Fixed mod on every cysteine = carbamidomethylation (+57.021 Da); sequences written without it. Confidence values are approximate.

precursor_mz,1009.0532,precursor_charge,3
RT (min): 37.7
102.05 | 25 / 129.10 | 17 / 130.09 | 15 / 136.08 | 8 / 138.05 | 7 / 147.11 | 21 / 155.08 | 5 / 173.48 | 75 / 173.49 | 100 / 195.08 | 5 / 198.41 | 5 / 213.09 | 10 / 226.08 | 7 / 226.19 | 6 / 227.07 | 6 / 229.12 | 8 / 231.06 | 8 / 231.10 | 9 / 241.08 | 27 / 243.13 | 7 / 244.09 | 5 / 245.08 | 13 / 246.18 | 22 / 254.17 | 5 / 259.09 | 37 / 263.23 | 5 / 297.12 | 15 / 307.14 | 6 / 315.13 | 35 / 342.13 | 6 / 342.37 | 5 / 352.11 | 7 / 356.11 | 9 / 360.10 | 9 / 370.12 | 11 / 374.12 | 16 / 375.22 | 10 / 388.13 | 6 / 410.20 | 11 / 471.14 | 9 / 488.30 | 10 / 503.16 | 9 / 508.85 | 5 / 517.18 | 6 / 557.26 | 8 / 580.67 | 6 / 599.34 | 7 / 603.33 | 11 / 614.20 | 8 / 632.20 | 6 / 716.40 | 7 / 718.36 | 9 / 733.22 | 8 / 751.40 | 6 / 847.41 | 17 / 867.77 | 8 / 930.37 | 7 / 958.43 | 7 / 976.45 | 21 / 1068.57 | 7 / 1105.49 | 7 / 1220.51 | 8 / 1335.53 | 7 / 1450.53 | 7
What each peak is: 102.05 is a1, 129.10 is y1-H2O, 130.09 is y1-NH3, 147.11 is y1, 226.08 is b2-H2O, 227.07 is b2-NH3, 244.09 is b2, 246.18 is y2, 297.12 is b3-H2O, 315.13 is b3, 356.11 is EDE-H2O internal, 360.10 is EDD internal, 370.12 is EEE-H2O internal, 374.12 is EDE internal, 375.22 is y3, 388.13 is EEE internal, 410.20 is b4-H2O, 488.30 is y4, 503.16 is EDEE internal, 517.18 is EEEE internal, 557.26 is b5, 603.33 is y5, 718.36 is y6, 847.41 is y7, 930.37 is b8, 958.43 is y8-H2O, 976.45 is y8, 1105.49 is y9, 1220.51 is y10, 1335.53 is y11
Peptide call: ENAIEDEEEEEEEDDDEEEDDLEVK, 99%
PTMs: none
Bond coverage: 15 of 24
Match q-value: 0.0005
From protein: Protein disulfide-isomerase A4 (PDIA4, P13667)
Protein positions: 35-59
Species: Homo sapiens
Neutral mass: 3024.138 Da

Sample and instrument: The sample originates from Homo sapiens. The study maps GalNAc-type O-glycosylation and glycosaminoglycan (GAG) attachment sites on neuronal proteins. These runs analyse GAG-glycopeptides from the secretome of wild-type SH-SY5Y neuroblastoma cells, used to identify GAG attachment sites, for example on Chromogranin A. Sample details: strain: SH-SY5Y; material: conditioned culture medium (secretome); genotype: wild type; medium: serum-free RPMI. The peptides result from digestion with trypsin. Acquisition: HCD on Orbitrap Fusion.